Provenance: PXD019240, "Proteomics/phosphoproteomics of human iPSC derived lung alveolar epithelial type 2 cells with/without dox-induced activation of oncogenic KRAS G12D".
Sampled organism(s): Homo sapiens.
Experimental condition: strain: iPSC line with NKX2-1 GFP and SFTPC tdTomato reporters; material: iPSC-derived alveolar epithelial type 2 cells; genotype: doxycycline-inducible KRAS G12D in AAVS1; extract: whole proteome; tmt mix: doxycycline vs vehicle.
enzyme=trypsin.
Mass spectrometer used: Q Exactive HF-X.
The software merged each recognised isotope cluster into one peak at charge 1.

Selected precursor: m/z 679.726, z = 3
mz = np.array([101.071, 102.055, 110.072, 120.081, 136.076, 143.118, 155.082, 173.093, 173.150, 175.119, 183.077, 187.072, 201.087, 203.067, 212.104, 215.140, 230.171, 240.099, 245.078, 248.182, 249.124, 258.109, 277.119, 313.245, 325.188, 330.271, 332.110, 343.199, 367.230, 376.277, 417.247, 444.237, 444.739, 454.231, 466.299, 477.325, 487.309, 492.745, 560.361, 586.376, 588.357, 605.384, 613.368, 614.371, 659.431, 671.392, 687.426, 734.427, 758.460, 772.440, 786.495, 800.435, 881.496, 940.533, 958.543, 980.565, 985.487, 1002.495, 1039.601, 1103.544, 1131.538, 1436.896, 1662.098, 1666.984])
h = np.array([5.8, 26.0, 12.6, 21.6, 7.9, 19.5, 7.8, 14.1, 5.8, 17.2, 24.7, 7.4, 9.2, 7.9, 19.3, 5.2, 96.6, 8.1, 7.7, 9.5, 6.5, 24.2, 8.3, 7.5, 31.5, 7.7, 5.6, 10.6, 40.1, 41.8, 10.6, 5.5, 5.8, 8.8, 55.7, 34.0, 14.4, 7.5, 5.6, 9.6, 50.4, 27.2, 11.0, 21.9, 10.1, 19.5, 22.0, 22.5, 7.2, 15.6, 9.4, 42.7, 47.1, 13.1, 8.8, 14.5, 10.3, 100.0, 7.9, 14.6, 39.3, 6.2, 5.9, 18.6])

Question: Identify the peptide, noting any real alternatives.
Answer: EAGITEK(tmt)VVFEQTK(tmt) (almost certain, 99%)

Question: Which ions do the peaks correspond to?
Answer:
* 376.277 = y1
* 477.325 = y2
* 605.384 = y3
* 734.427 = y4
* 881.496 = y5
* 980.565 = y6
* 1436.896 = y8
* 1666.984 = y10
* 201.087 = b2
* 258.109 = b3
* 958.543 = b7
* 588.357 = y3-NH3
* 183.077 = b2-H2O
* 240.099 = b3-H2O
* 454.231 = b5-H2O
* 940.533 = b7-H2O
* 1039.601 = b8-H2O
* 102.055 = a1
* 173.093 = a2
* 343.199 = AGIT internal
* 586.376 = EK(tmt)V internal
* 687.426 = TEK(tmt)V internal
* 101.071 = imm Q
* 120.081 = imm F
* 230.171 = intact tag

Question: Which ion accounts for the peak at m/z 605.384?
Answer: The annotation at m/z 605.384 is y3, which stands for the last 3 residues (QTK), charge 1+.

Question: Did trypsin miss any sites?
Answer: 1 altogether: after K7.